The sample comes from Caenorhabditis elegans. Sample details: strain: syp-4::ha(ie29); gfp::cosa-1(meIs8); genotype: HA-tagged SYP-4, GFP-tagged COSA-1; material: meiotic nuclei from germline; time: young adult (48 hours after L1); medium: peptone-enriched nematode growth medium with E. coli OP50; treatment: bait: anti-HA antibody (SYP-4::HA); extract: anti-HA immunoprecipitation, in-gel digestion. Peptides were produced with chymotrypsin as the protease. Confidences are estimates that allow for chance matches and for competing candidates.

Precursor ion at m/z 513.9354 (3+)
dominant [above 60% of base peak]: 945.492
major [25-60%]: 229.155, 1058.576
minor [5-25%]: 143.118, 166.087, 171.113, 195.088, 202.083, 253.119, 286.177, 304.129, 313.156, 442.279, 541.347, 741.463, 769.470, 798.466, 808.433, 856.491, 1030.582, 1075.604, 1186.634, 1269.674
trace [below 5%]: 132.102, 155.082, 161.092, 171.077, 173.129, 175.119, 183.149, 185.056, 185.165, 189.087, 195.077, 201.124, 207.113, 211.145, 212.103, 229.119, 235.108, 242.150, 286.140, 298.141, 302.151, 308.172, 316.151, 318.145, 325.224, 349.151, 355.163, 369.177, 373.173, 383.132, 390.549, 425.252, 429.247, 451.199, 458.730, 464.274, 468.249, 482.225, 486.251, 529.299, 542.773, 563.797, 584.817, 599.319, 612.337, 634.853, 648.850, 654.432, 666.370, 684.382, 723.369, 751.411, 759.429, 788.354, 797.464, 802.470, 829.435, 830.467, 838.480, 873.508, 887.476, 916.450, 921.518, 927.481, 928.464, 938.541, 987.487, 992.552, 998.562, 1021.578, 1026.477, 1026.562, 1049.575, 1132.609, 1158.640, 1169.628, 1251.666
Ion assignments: 945.49 (b(9)); 1058.58 (b(10)); 166.09 (y(1)); 1186.63 (b(11)); 253.12 (y(2)); 1030.58 (a(10)); 1269.67 (b(12)-H2O); 195.09 (b(2)); 464.27 (b(4)); 1158.64 (a(11)); 759.43 (b(7)); 235.11 (y(2)-H2O); 830.47 (b(8)); 928.46 (b(9)-NH3); 927.48 (b(9)-H2O); 482.23 (y(4)); 308.17 (b(3)); 802.47 (a(8)); 584.82 (b(11)-H2O++); 468.25 (y(13)+++)
Best candidate: HGLRPPTADLQTSF (prob. 99%)
Modified residues: none; Molecular formula: C68H106N20O21; Theoretical neutral mass: 1538.7841 Da; Mass error: +0.1 ppm; Backbone bonds with an ion: 11 of 13; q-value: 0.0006; Protein match: Mitochondrial Ribosomal Protein, Small (mrps-30, O61818); Position in protein: 173-186; Species: Caenorhabditis elegans; Observed mass: 1538.784 Da; Residues whose order the peaks leave open: P5-T7